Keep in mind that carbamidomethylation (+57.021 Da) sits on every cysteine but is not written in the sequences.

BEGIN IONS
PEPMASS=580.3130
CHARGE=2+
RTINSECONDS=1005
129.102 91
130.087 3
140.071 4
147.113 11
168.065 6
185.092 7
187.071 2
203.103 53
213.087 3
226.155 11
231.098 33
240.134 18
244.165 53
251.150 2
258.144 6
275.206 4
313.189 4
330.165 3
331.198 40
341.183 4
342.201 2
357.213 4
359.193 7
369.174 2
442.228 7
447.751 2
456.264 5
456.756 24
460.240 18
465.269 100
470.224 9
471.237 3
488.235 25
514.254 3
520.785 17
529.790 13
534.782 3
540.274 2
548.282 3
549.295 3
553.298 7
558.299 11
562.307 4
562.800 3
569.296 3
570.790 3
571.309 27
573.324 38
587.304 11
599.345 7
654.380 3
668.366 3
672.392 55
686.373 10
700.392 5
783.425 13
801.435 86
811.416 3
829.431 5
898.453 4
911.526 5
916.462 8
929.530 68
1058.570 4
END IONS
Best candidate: TEKEVLESPK - high, 99%
Chemical formula: C50H86N12O19
Monoisotopic mass: 1158.6132 Da
Bond coverage: 9 of 9
Observed mass: 1158.611 Da
Ion assignments: 129.102 = y1-18, 130.087 = y1-17, 147.113 = y1, 185.092 = internal SP, 203.103 = a2, 213.087 = b2-18, 226.155 = y2-18, 231.098 = b2, 240.134 = internal EK-18, 244.165 = y2, 258.144 = internal EK, 313.189 = y3-18, 330.165 = internal LES, 331.198 = y3, 341.183 = b3-18, 342.201 = internal EVL, 357.213 = internal KEV, 359.193 = b3, 442.228 = y4-18, 456.264 = y8-18(2+), 456.756 = y8-17(2+), 460.240 = y4, 465.269 = y8(2+), 470.224 = b4-18, 488.235 = b4, 520.785 = y9-18(2+), 529.790 = y9(2+), 569.296 = b5-18, 571.309 = precursor-18(2+), 573.324 = y5, 587.304 = b5, 654.380 = y6-18, 672.392 = y6, 700.392 = b6, 783.425 = y7-18, 801.435 = y7, 811.416 = b7-18, 829.431 = b7, 898.453 = b8-18, 911.526 = y8-18, 916.462 = b8, 929.530 = y8, 1058.570 = y9

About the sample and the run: Fragmentation technique: HCD. No biological sample was used; the peptides were synthesised.